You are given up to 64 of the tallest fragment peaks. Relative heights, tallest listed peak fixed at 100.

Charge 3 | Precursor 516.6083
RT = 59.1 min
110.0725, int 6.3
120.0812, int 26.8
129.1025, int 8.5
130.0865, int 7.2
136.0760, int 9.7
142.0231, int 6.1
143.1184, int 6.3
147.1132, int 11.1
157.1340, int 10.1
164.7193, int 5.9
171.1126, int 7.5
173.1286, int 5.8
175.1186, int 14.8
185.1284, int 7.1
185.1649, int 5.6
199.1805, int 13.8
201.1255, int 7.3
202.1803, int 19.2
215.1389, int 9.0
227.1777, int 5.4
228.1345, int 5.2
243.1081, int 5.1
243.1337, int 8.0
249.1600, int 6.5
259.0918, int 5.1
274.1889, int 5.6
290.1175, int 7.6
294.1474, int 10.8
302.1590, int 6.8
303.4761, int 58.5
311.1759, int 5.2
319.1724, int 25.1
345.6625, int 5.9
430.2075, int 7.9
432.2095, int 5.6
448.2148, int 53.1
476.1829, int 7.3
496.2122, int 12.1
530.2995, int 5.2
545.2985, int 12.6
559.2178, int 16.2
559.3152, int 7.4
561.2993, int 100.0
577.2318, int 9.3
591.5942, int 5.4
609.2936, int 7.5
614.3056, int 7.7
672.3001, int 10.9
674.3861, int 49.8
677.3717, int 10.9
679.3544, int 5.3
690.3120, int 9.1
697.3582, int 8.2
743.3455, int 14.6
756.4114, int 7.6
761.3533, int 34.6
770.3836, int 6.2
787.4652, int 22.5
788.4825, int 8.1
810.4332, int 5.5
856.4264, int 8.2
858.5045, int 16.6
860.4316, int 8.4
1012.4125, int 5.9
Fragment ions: {"IA-CO internal": 157.1340, "y1": 175.1186, "IA internal": 185.1284, "LI-CO internal": 199.1805, "TI internal": 215.1389, "LI internal": 227.1777, "LE internal": 243.1337, "b3": 290.1175, "y3": 319.1724, "y4-H2O": 430.2075, "y4": 448.2148, "b5": 476.1829, "b6-H2O": 559.2178, "y5": 561.2993, "b6": 577.2318, "b7-H2O": 672.3001, "y6": 674.3861, "b7": 690.3120, "b8-H2O": 743.3455, "b8": 761.3533, "y7": 787.4652, "b9-CH4SO": 810.4332, "b9-H2O": 856.4264, "y8": 858.5045}
Peptide call: M[+15.9949]AAGETIALILESGR (confidence 0.99)
Modified residues: oxidation on M1
Elemental formula: C65H114N18O23S
Monoisotopic mass: 1546.8025 Da
Precursor mass error: +0.4 ppm
Source protein: Interferon-related developmental regulator 1 (Ifrd1, Q9VQI5)
Location: 259-273
Measured neutral mass: 1546.803 Da

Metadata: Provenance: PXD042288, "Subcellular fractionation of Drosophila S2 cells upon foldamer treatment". The sample comes from Drosophila melanogaster. Sample conditions: material: cultured cells; medium: Schneider's Drosophila medium; time: 48 h. Protein cleavage by trypsin. Acquisition details: instrument Q Exactive HF, fragmentation HCD.